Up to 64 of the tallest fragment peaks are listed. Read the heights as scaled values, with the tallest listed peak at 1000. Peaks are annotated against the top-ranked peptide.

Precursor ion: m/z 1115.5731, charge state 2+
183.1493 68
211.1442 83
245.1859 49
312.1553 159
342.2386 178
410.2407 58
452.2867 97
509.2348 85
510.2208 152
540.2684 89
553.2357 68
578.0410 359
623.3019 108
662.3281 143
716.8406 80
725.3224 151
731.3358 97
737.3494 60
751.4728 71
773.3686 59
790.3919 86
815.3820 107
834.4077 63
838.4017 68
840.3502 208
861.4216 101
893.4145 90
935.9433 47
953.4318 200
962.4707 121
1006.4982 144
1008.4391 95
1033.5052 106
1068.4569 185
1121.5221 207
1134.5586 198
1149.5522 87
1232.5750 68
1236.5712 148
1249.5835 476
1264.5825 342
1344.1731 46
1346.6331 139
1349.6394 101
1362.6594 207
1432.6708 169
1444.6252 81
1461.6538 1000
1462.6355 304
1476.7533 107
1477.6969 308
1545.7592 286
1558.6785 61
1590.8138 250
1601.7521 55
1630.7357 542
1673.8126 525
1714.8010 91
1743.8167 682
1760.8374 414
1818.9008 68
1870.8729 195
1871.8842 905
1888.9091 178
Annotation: y2+ +LL = 245.1859, y3+ +P = 342.2386, y7+ = 751.4728, y15+ = 1590.8138, y17+ +DI = 1818.9008, b17+ = 1760.8374, b18+ +Q = 1888.9091, y4-H2O+ = 452.2867, b5-H2O+ = 509.2348, b5-NH3+ = 510.2208, b6-NH3+ = 623.3019, b7-H2O+ = 737.3494, b8-H2O+ = 838.4017, b13-H2O+ = 1346.6331, b14-H2O+ = 1461.6538, b14-NH3+ = 1462.6355, b14-H2O++ = 731.3358, b16-NH3+ = 1630.7357, b16-H2O++ = 815.3820, b17-NH3+ = 1743.8167, b18-H2O+ = 1870.8729, b18-NH3+ = 1871.8842, b18-H2O++ = 935.9433, internal-PL-CO = 183.1493, internal-PL = 211.1442, internal-PVD = 312.1553, internal-PALQ = 410.2407, internal-PVDID = 540.2684
Candidate sequences:
1) QSPVDIDTATAQHDPALQPLL | good
Formula: C97H156N26O34 | Calculated monoisotopic mass: 2229.1277 Da | Mass error: +1.8 ppm | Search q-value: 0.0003 | Observed mass: 2229.132 Da | Specificity: one end was not made by the enzyme | Residues whose order the peaks leave open: Q1-V4, D5-I6, D7-D14, P15-L17

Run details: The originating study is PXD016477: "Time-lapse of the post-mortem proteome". The sample was obtained from Mus musculus. Sample conditions: strain: CBB6F1; material: mandible (dentary); genotype: wild type; treatment: post-mortem at 21 °C; time: 24 h post-mortem. Protease for the digest: trypsin. Which instrument? Q Exactive.